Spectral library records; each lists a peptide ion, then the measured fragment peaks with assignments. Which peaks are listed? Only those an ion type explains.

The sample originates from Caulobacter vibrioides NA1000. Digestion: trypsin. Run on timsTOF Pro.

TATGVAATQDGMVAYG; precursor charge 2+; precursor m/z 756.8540
[235.104]=42 [AY internal]
[239.102]=26 [y2]
[310.137]=17 [y3]
[412.218]=12 [b5-H2O]
[430.225]=28 [b5]
[483.252]=21 [b6-H2O]
[501.260]=19 [b6]
[554.292]=51 [b7-H2O]
[572.300]=32 [b7]
[655.335]=24 [b8-H2O]
[673.346]=31 [b8]
[898.430]=9 [b10-H2O]
[916.435]=9 [b10]
[955.437]=25 [b11-H2O]
[973.465]=35 [b11]
[1083.466]=10 [y11]
[1086.483]=58 [b12-H2O]
[1104.498]=100 [b12]
[1185.549]=24 [b13-H2O]
[1203.563]=78 [b13]
[1256.596]=26 [b14-H2O]
[1274.597]=59 [b14]
How sure: almost certain